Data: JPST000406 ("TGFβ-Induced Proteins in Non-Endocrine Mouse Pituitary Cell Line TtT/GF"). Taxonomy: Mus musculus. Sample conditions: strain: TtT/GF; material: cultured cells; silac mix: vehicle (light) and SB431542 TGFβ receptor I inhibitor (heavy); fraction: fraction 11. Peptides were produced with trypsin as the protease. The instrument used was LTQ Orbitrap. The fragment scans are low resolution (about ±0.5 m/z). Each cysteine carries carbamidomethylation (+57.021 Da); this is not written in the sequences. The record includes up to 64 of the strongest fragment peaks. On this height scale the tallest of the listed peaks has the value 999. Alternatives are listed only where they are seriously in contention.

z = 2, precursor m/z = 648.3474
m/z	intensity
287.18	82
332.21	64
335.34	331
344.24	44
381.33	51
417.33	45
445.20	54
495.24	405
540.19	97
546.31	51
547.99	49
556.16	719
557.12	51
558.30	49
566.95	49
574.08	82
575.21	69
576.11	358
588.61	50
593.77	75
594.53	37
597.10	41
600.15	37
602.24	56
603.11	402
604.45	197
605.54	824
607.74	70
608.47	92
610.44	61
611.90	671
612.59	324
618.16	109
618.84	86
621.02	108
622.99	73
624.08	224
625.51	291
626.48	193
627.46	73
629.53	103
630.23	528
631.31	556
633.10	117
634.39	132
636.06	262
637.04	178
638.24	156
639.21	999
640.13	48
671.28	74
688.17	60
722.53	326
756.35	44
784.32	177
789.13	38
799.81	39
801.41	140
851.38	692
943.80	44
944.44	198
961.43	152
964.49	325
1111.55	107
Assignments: 335.34 is y(3) | 495.24 is y(4) | 608.47 is y(5) | 722.53 is y(6) | 851.38 is y(7) | 964.49 is y(8) | 1111.55 is y(9) | 332.21 is b(3) | 445.20 is b(4) | 801.41 is b(7) | 961.43 is b(8) | 671.28 is b(6)-NH3 | 784.32 is b(7)-NH3 | 944.44 is b(8)-NH3 | 417.33 is a(4) | 546.31 is a(5) | 639.21 is precursor-H2O++
Best candidate: LAFIENLCGPR[Label:13C(6)]
Assignment confidence: 99%
Could also be: none
Mods: a heavy SILAC label on R11 | Molecular formula: C51[13C]6H92N16O16S | Monoisotopic mass: 1294.6799 Da | Mass error: +0.3 ppm | Intensity explained: 35% | Bonds covered: 7 of 10 | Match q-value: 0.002 | Neutral mass: 1294.680 Da | Order not fixed by the main ion series: L1-A2, G9-R11